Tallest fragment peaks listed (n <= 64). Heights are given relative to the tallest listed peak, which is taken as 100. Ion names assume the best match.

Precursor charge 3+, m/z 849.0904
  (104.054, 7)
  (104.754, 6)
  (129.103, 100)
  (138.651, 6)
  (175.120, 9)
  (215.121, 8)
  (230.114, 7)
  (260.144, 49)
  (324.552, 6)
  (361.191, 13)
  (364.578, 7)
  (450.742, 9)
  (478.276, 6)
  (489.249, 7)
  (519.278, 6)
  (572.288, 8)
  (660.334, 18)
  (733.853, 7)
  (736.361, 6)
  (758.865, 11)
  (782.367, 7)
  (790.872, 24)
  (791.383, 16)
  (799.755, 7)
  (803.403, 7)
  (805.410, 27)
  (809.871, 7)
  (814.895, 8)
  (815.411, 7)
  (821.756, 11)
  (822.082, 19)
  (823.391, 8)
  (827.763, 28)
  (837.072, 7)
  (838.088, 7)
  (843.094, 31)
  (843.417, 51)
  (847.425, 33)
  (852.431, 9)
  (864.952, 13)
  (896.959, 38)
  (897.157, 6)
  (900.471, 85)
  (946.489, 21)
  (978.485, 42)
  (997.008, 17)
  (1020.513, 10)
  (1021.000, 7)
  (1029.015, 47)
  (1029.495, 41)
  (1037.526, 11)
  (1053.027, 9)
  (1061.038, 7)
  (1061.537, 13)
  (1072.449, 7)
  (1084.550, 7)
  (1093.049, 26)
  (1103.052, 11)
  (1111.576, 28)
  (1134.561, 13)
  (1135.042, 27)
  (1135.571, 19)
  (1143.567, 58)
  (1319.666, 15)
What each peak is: y1+ +R = 175.120 | y4+ +GVF = 478.276 | y7+ +STH = 803.403 | y8+ +P = 900.471 | y8++ = 450.742 | y9+ +H = 1037.526 | y12+ +GPQ = 1319.666 | y12++ = 660.334 | y13++ +M(+15.99) = 733.853 | y14++ +N = 790.872 | y15++ +L = 847.425 | y16++ +V = 896.959 | y17++ +Y = 978.485 | y18++ +T = 1029.015 | y19++ +Q = 1093.049 | y20++ +T = 1143.567 | y21+++ +K = 805.410 | b2+ +MK = 260.144 | b3+ +T = 361.191 | b4+ +Q = 489.249 | b7+ +TYV = 852.431 | b14++ = 823.391 | y9-NH3+ = 1020.513 | y14-NH3++ = 782.367 | y16-CH4SO++ = 864.952 | y17-CH4SO++ = 946.489 | y18-CH4SO++ = 997.008 | y19-CH4SO++ = 1061.038 | y20-H2O++ = 1134.561 | y20-NH3++ = 1135.042 | b5-H2O+ = 572.288 | b9-H2O+ = 1061.537 | b14-NH3++ = 814.895 | p-H2O+++ = 843.094 | p-NH3+++ = 843.417 | internal TQ = 230.114 | immonium M = 104.054
Best candidate: MKTQTYVLNM(+15.99)GPQHPSTHGVFR, 99%
Share of listed intensity explained: 66%
Precursor neutral mass: 2544.249 Da
Order not fixed by the main ion series: G11-Q13, S16-H18, G19-F21

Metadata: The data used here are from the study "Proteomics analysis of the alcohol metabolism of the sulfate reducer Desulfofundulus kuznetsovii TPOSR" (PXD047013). Origin (species): Desulfofundulus sp. TPOSR. Recorded for this sample: strain: TPOSR (DSM 110707); genome: GCF_011393055.1; material: cells; treatment: lactate (20 mM) as electron donor; time: mid-exponential phase. Protease used: trypsin. Fragmentation was carried out by HCD, with Orbitrap Exploris 480 as the instrument.